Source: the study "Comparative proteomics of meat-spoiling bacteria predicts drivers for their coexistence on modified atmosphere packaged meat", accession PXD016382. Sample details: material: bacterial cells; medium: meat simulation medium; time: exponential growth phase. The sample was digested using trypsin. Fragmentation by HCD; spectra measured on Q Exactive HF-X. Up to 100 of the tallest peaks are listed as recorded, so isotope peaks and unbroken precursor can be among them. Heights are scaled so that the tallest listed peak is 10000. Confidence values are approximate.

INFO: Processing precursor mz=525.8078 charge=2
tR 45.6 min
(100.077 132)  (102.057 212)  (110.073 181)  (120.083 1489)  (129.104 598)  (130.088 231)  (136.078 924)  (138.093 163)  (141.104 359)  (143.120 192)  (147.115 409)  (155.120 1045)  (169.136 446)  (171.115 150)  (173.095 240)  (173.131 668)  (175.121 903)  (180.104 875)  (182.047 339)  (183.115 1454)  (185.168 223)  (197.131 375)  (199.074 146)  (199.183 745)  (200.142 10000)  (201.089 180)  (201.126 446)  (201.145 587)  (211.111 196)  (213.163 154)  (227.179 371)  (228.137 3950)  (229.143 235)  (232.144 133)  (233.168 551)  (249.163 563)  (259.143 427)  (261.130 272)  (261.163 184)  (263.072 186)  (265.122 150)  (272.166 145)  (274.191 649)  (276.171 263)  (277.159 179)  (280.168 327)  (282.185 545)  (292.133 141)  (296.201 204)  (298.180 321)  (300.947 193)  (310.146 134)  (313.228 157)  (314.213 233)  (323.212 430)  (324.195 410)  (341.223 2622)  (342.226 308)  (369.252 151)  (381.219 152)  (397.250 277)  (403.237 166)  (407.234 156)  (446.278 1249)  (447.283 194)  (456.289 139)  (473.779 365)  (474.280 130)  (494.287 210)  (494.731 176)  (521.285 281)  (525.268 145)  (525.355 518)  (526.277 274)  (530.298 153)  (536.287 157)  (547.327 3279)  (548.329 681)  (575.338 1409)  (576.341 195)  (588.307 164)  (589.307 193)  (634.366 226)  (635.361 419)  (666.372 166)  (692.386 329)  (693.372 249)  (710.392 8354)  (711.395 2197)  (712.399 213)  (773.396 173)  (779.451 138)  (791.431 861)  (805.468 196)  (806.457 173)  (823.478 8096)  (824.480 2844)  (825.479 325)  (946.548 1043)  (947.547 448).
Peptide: NLLYTGITR
Match confidence: 0.99
Mods: none | Chemical formula: C47H79N13O14 | Monoisotopic mass: 1049.5869 Da | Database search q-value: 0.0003 | Measured neutral mass: 1049.601 Da | Residues whose order the peaks leave open: N1-L2, G6-I7
Peak assignments: 136.078 Imm-Y, 143.120 internal-GI-CO, 171.115 internal-GI, 175.121 y1, 199.183 internal-LL-CO, 200.142 a2, 201.145 a2 13C, 211.111 b2-NH3, 227.179 internal-LL, 228.137 b2, 229.143 b2 13C, 249.163 internal-LY-CO, 259.143 y2-NH3, 265.122 internal-YT, 272.166 internal-TGI, 276.171 y2, 277.159 internal-LY, 313.228 a3, 323.212 b3-H2O, 324.195 b3-NH3, 341.223 b3, 342.226 b3 13C, 403.237 y7-H2O 2+, 446.278 y4, 447.283 y4 13C, 530.298 y5-NH3, 547.327 y5, 548.329 y5 13C, 588.307 b5-NH3, 692.386 y6-H2O, 693.372 y6-NH3, 710.392 y6, 711.395 y6 13C, 712.399 y6 13C2, 805.468 y7-H2O, 806.457 y7-NH3, 823.478 y7, 824.480 y7 13C, 825.479 y7 13C2